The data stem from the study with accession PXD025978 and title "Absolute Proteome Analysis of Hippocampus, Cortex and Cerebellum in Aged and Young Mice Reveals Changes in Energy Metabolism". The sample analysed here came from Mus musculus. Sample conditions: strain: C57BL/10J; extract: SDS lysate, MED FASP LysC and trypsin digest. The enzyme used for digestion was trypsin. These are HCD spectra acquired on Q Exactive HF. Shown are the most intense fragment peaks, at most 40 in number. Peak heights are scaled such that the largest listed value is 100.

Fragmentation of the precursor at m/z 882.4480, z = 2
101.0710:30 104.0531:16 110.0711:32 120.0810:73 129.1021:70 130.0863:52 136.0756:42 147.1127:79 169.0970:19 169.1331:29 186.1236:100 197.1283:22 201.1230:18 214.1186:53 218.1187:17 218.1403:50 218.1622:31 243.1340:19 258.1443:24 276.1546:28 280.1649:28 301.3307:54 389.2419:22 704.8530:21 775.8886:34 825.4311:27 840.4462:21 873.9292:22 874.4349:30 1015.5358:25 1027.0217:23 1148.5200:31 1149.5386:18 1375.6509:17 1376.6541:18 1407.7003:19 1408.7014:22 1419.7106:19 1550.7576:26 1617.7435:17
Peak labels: 101.0710 [immonium Q], 104.0531 [immonium M], 120.0810 [immonium F], 129.1021 [y1-H2O], 130.0863 [y1-NH3], 147.1127 [y1], 186.1236 [a2], 214.1186 [b2], 243.1340 [int. LE], 258.1443 [y2-H2O], 276.1546 [y2], 389.2419 [y3], 775.8886 [y12 2+], 825.4311 [y13 2+], 873.9292 [p-NH3 2+], 874.4349 [p-NH3 2+ iso1], 1375.6509 [b11], 1376.6541 [b11 iso1], 1419.7106 [y11], 1550.7576 [y12]
Best match: NVMNDAWRLFQLEK (strong, 90%)
Modified residues: none; Formula: C79H122N22O22S; Share of listed intensity explained: 59%; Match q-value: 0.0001; Protein match: Insulin-degrading enzyme (Ide, Q9JHR7); Protein positions: 193-206; Organism: Mus musculus; Order taken from the database: N4-Q11